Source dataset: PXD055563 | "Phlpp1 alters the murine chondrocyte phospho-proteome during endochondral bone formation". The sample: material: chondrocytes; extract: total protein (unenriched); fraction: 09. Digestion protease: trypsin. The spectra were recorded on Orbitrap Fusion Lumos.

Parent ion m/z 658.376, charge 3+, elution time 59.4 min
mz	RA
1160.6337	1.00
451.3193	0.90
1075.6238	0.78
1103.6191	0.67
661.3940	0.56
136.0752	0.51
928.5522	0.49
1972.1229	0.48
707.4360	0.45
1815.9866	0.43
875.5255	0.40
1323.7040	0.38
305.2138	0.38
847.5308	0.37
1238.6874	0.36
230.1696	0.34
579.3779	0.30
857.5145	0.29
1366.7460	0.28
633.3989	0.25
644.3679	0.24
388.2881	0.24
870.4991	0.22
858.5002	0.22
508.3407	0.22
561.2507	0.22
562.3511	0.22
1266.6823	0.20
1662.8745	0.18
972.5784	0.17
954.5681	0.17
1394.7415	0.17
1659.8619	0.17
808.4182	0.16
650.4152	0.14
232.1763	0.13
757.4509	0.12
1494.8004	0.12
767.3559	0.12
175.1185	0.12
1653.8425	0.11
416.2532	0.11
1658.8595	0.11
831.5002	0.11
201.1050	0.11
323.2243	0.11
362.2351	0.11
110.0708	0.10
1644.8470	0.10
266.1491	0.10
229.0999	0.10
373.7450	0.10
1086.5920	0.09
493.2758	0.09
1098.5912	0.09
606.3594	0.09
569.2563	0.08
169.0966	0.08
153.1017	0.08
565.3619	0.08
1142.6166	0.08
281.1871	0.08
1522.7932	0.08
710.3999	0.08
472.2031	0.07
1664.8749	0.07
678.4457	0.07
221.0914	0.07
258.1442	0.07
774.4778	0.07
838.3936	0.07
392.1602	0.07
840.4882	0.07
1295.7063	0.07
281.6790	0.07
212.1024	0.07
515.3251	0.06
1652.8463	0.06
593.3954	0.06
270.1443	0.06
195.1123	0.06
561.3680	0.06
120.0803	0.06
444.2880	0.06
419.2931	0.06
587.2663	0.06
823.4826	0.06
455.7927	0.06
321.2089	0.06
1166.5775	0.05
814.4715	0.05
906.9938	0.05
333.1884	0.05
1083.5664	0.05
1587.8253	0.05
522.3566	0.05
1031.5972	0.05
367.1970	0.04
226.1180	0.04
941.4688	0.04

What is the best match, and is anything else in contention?
[TMTpro]-RAEITPMYGAQK[TMTpro] (99%)

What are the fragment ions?
Imm-Y: 136.0752
PM-28 internal: 201.1050
YG internal: 221.0914
PM internal: 229.0999
y2-17^2: 281.6790
whole tag: 305.2138
PMY internal: 392.1602
y1: 451.3193
b2-17: 515.3251
y2-18: 561.3680
y2-17: 562.3511
y2: 579.3779
a3: 633.3989
b3-17: 644.3679
y3: 650.4152
b3: 661.3940
y4: 707.4360
b4-17: 757.4509
b4: 774.4778
a5: 847.5308
b5-18: 857.5145
b5-17: 858.5002
y5: 870.4991
b5: 875.5255
b6-18: 954.5681
b6: 972.5784
a7: 1075.6238
b7-17: 1086.5920
y7: 1098.5912
b7: 1103.6191
a8: 1238.6874
b8: 1266.6823
y9-17: 1295.7063
b9: 1323.7040
a10: 1366.7460
b10: 1394.7415
y11-18: 1494.8004
b11: 1522.7932

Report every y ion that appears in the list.
y1, y2, y3, y4, y5 and y7.

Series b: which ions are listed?
b3, b4, b5, b6, b7, b8, b9, b10 and b11.

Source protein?
Growth hormone-inducible transmembrane protein (Ghitm, Q91VC9), residues 302 to 313.

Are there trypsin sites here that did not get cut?
Count: 1. Location: after R1.